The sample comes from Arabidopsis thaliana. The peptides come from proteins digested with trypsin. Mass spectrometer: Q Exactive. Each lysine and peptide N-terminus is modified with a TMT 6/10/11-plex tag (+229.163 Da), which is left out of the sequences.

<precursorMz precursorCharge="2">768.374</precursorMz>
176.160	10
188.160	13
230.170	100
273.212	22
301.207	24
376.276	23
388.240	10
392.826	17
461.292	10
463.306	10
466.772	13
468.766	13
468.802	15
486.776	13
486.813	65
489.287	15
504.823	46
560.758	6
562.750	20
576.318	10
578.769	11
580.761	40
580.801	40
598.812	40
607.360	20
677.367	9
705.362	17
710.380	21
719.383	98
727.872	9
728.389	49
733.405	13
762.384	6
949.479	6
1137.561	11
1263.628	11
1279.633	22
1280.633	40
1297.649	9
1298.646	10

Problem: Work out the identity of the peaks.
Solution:
376.276  y1+ +K
463.306  y2+ +S
607.360  y4+ +GS
301.207  b1+ +A
388.240  b2+ +S
489.287  b3+ +T
576.318  b4+ +S
705.362  b5+ +E
762.384  b6+ +G
733.405  y6-H3PO4+
949.479  y8-H3PO4+
1137.561  y10-H3PO4+
273.212  a1+
461.292  a3+
677.367  a5+
719.383  precursor-H3PO4++
230.170  cleaved tag

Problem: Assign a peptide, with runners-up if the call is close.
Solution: ASTSEGS(ph)GSSK 98%

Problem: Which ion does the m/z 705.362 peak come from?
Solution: That's b5+ at m/z 705.362, in other words the first 5 residues (ASTSE), charge 1+.

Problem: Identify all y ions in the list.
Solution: y1, y2 and y4.

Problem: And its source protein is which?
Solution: Ankyrin repeat family protein (At1g04780, Q8GXW8), residues 468 to 478; number of other genes with the same peptide: 2.

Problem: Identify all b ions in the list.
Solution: b1, b2, b3, b4, b5 and b6.